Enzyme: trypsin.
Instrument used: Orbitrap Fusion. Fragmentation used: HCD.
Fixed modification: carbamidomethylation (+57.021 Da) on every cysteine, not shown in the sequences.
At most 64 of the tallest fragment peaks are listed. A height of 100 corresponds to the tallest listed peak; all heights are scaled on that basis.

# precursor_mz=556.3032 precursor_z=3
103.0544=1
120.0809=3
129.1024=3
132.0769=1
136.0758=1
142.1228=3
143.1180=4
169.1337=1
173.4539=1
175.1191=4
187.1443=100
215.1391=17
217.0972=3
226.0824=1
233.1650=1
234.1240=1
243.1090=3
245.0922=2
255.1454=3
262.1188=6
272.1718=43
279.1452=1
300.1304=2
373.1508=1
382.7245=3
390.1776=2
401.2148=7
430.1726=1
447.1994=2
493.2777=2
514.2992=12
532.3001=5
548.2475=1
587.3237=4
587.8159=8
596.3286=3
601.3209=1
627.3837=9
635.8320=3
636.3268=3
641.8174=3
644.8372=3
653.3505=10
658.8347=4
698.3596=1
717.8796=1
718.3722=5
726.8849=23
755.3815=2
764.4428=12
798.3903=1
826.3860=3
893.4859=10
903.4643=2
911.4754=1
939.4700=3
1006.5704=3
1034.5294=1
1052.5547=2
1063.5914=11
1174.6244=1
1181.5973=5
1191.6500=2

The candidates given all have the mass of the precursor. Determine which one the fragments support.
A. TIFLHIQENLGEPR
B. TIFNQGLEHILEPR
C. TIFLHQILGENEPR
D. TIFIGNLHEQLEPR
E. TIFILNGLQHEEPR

Final answer: B, TIFNQGLEHILEPR. Matched fragment ions of the b and y series: 7 for A, 17 for B, 7 for C, 8 for D and 7 for E.

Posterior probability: 0.99
What each peak is:
- 120.0809: imm(F)
- 175.1191: y1
- 187.1443: a2
- 215.1391: b2
- 234.1240: int FN-CO
- 243.1090: int NQ
- 255.1454: y2-NH3
- 262.1188: int FN
- 272.1718: y2
- 300.1304: int NQG
- 382.7245: y6^2+
- 390.1776: int FNQ
- 401.2148: y3
- 447.1994: int FNQG
- 493.2777: int LEHI
- 514.2992: y4
- 532.3001: y9^2+
- 587.3237: y10-H2O^2+
- 587.8159: y10-NH3^2+
- 596.3286: y10^2+
- 627.3837: y5
- 644.8372: y11-NH3^2+
- 653.3505: y11^2+
- 717.8796: y12-H2O^2+
- 718.3722: y12-NH3^2+
- 726.8849: y12^2+
- 764.4428: y6
- 893.4859: y7
- 903.4643: b8
- 1006.5704: y8
- 1063.5914: y9
- 1174.6244: y10-NH3
- 1191.6500: y10